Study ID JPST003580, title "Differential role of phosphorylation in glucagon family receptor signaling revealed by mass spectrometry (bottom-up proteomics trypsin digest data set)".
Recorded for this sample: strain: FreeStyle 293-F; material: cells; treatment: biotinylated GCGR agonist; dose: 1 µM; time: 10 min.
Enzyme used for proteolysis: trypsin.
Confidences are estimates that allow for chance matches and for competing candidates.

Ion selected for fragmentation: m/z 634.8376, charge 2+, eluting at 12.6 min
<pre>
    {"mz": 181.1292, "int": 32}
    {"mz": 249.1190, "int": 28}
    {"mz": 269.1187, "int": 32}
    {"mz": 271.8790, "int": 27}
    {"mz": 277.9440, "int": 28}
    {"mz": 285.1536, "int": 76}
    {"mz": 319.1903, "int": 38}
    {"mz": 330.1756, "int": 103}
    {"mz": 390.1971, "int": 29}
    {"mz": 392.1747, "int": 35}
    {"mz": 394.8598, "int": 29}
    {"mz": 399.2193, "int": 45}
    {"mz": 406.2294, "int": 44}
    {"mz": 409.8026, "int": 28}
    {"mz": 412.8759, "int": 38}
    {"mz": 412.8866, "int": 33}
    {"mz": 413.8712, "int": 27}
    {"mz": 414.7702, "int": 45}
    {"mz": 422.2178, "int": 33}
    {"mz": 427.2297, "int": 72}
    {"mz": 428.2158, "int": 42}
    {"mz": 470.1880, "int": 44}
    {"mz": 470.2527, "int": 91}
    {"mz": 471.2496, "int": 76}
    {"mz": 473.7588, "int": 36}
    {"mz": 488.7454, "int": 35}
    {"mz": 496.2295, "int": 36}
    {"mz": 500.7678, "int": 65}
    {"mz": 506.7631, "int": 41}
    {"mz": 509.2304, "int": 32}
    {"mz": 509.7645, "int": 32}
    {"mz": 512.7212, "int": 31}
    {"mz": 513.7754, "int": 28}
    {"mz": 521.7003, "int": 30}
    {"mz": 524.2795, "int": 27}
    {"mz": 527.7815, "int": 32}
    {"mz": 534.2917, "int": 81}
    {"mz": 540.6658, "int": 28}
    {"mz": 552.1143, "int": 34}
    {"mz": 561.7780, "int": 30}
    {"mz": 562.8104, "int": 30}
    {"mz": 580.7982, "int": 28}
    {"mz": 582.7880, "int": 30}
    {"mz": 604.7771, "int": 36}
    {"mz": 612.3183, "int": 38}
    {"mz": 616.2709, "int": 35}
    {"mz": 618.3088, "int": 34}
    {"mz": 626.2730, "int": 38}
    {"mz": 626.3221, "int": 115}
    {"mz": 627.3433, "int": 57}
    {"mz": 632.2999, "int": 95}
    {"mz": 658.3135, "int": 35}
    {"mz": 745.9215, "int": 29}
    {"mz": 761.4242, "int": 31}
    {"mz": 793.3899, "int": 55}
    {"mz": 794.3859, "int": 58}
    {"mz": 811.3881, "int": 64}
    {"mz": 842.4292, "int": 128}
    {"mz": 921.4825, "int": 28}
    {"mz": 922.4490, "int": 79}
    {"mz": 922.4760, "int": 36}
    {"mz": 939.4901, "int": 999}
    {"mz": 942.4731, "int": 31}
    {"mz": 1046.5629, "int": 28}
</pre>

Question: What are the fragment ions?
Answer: {"319.1903": "b6²⁺", "330.1756": "b3", "390.1971": "y3", "427.2297": "b4", "470.2527": "y8²⁺", "488.7454": "b9-NH3²⁺", "524.2795": "b5", "534.2917": "y9²⁺", "561.7780": "b10²⁺", "562.8104": "y10²⁺", "626.3221": "precursor-NH3²⁺", "632.2999": "y5", "842.4292": "y7", "921.4825": "y8-H2O", "922.4760": "y8-NH3", "939.4901": "y8"}

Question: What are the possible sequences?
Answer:
1. [Carbamidomethyl]-SGKPPLQNNEK (0.85)

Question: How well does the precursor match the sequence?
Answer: We calculate m/z 634.8333, so the error is +6.8 ppm.

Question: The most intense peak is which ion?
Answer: At m/z 939.4901: y8, corresponding to the last 8 residues (PPLQNNEK), charge 1+.

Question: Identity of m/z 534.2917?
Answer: m/z 534.2917 represents y9²⁺, namely the last 9 residues (KPPLQNNEK), charge 2+.